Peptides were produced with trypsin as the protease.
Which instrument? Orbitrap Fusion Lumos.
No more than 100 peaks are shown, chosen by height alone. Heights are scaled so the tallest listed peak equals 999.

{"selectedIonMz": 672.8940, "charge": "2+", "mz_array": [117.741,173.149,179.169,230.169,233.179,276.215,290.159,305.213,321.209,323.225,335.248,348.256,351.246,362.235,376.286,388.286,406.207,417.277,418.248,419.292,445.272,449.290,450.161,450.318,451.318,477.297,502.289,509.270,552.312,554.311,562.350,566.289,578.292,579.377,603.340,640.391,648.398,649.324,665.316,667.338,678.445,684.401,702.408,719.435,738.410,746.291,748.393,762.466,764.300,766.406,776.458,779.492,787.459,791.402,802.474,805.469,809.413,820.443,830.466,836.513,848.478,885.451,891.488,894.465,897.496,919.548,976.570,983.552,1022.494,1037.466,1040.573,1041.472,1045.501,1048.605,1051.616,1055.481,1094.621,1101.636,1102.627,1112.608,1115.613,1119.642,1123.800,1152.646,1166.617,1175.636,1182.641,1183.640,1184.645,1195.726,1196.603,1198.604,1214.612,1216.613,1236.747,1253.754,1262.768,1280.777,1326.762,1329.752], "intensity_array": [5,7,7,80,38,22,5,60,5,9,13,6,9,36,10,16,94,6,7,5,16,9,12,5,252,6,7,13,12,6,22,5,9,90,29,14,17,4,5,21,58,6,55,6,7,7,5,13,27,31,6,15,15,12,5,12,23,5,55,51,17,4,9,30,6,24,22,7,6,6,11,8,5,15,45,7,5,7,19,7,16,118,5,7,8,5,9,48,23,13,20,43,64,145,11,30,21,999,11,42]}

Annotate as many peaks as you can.
451.32: y1 +K(tmtpro), 579.38: y2 +Q, 678.45: y3 +V, 779.49: y4 +T, 836.51: y5 +G, 983.55: y6 +M(ox), 362.24: b1 +(tmtpro)-G, 509.27: b2 +M(ox), 566.29: b3 +G, 667.34: b4 +T, 766.41: b5 +V, 894.47: b6 +Q, 562.35: y2-NH3, 762.47: y4-NH3, 919.55: y6-CH4SO, 445.27: b2-CH4SO, 502.29: b3-CH4SO, 603.34: b4-CH4SO, 649.32: b4-H2O, 702.41: b5-CH4SO, 748.39: b5-H2O, 830.47: b6-CH4SO, 738.41: a5, 305.21: cleaved tag

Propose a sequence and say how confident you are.
(tmtpro)-GM(ox)GTVQK(tmtpro) (confidence 99%)

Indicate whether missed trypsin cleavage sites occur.
Missed cleavages: none.

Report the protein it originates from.
Large ribosomal subunit protein eL21 (Rpl21, O09167), residues 44 to 50.

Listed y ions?
y1, y2, y3, y4, y5 and y6.

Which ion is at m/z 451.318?
Ion y1 is the peak at m/z 451.318: the last residue (K), charge 1+.